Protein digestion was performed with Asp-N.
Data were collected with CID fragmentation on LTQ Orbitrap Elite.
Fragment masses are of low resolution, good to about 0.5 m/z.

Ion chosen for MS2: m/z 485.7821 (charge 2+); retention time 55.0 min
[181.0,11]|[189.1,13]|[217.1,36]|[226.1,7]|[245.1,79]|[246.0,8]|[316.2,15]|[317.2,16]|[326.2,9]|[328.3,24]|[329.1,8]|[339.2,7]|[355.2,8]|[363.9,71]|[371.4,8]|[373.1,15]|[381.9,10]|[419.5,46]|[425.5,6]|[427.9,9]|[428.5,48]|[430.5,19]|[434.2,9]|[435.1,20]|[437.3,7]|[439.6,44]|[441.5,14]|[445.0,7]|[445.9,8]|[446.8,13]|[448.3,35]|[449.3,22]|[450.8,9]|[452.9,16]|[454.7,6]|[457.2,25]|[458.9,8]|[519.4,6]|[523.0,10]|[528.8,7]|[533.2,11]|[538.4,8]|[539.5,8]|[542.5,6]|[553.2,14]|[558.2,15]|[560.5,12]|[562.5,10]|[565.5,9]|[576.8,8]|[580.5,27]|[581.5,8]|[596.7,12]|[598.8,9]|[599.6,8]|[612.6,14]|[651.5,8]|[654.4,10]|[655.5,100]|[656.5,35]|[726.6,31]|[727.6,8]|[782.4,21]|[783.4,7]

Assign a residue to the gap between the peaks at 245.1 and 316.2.
The interval measures 71.1 and matches alanine (A), residue mass 71.0.

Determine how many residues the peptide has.
It contains 9 residues.

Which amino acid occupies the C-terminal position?
Residue: glycine (G).

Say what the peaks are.
189.1 → y(2)
317.2 → y(3)
655.5 → y(6)
726.6 → y(7)
363.9 → y(7)++
428.5 → y(8)++
245.1 → b(2)
316.2 → b(3)
654.4 → b(6)
782.4 → b(7)
448.3 → b(8)++
217.1 → a(2)
656.5 → y(6) 13C
727.6 → y(7) 13C
783.4 → b(7) 13C

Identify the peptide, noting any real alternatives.
DEAPKLKLG
Estimated confidence: near certain

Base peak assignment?
The ion y(6) accounts for m/z 655.5: the last 6 residues (PKLKLG), charge 1+.

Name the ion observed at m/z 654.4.
The ion at m/z 654.4 is b(6), corresponding to the first 6 residues (DEAPKL), charge 1+.

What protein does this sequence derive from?
Endoplasmic reticulum transmembrane helix translocase (cta4, O14072), residues 950 to 958.

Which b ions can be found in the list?
b2, b3, b6, b7 and b8.